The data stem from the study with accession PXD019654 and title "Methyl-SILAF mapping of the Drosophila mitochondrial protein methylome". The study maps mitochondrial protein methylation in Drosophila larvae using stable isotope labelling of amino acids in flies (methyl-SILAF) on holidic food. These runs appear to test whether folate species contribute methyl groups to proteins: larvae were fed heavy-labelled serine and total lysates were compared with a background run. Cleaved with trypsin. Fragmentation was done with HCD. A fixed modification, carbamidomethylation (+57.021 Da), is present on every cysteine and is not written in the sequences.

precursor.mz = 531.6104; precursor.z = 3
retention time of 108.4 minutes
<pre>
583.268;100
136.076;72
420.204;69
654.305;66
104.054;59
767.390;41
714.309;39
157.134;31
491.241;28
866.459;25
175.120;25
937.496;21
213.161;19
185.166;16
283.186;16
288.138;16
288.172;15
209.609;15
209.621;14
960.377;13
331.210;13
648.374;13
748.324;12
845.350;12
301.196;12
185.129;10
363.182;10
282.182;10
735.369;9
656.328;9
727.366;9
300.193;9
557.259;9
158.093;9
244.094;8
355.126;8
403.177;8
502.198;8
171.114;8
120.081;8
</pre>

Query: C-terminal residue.
The residue is arginine (R).

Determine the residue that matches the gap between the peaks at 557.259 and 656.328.
The difference is 99.069, which corresponds to valine (V), residue mass 99.068.

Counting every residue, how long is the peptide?
The peptide is 14 residues long.

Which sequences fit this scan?
AIEDQVAVIYCGVR
Estimated confidence: very strong

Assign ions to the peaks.
immonium Y = 136.076, a2 = 157.134, y1-17 = 158.093, VA internal = 171.114, y1 = 175.120, b2 = 185.129, VI-28 internal = 185.166, VI internal = 213.161, DQ internal = 244.094, y3 = 331.210, y4 = 491.241, b5 = 557.259, y5 = 654.305, b6 = 656.328, b7 = 727.366, y6 = 767.390, y7 = 866.459, y8 = 937.496

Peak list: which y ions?
y1, y3, y4, y5, y6, y7 and y8.

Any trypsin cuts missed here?
It has none.

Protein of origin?
ATP synthase subunit alpha, mitochondrial (blw, P35381), residues 479 to 492.

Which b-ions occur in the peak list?
b2, b5, b6 and b7.